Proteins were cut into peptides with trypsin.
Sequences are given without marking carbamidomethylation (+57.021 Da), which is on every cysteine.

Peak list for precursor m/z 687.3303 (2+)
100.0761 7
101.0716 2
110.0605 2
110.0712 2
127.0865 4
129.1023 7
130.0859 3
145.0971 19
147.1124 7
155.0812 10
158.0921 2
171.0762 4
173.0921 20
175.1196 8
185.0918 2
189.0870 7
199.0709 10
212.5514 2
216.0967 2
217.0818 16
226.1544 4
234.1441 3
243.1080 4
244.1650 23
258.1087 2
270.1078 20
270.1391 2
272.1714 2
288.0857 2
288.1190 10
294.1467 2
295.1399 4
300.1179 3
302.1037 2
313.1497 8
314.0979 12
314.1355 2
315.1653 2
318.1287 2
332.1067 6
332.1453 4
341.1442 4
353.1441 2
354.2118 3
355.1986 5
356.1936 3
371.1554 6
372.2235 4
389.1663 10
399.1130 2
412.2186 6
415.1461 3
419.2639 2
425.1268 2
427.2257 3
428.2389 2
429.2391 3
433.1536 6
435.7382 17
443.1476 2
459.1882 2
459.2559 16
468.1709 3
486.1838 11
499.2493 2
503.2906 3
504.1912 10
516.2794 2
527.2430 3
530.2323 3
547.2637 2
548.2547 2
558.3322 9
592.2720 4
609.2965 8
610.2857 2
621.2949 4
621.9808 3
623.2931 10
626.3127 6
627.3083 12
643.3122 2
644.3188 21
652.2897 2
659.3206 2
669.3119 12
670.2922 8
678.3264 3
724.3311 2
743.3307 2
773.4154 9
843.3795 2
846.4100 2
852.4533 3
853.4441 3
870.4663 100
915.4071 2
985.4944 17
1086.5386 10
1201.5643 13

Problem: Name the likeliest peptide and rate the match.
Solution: ATDTDPSQVSQPK
How sure: 0.99

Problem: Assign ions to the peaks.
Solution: 101.0716 = imm Q, 129.1023 = y1-H2O, 130.0859 = y1-NH3, 145.0971 = a2, 147.1124 = y1, 155.0812 = b2-H2O, 173.0921 = b2, 185.0918 = internal PS, 189.0870 = internal TD-CO, 199.0709 = internal TD-H2O, 216.0967 = internal SQ, 217.0818 = internal TD, 226.1544 = y2-H2O, 244.1650 = y2, 270.1078 = b3-H2O, 288.1190 = b3, 295.1399 = internal PSQ-H2O, 300.1179 = internal DPS, 313.1497 = internal PSQ, 314.0979 = internal DTD-H2O, 314.1355 = internal TDP, 315.1653 = internal SQV, 318.1287 = internal TDT, 332.1067 = internal DTD, 354.2118 = y3-H2O, 355.1986 = y3-NH3, 371.1554 = b4-H2O, 372.2235 = y3, 389.1663 = b4, 412.2186 = internal PSQV, 427.2257 = y8-NH3++, 433.1536 = internal TDTD, 435.7382 = y8++, 459.2559 = y4, 486.1838 = b5-H2O, 499.2493 = internal PSQVS, 504.1912 = b5, 627.3083 = internal PSQVSQ, 678.3264 = prec-H2O++, 773.4154 = y7, 852.4533 = y8-H2O, 853.4441 = y8-NH3, 870.4663 = y8, 915.4071 = b9, 985.4944 = y9, 1086.5386 = y10, 1201.5643 = y11

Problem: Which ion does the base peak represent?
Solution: That peak, m/z 870.4663, is y8: the last 8 residues (PSQVSQPK), charge 1+.

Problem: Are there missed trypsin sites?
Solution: Missed sites: 0.

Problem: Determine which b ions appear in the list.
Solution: b2, b3, b4, b5 and b9.

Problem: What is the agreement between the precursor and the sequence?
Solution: The calculated value is m/z 687.3308, and the resulting error is -0.7 ppm.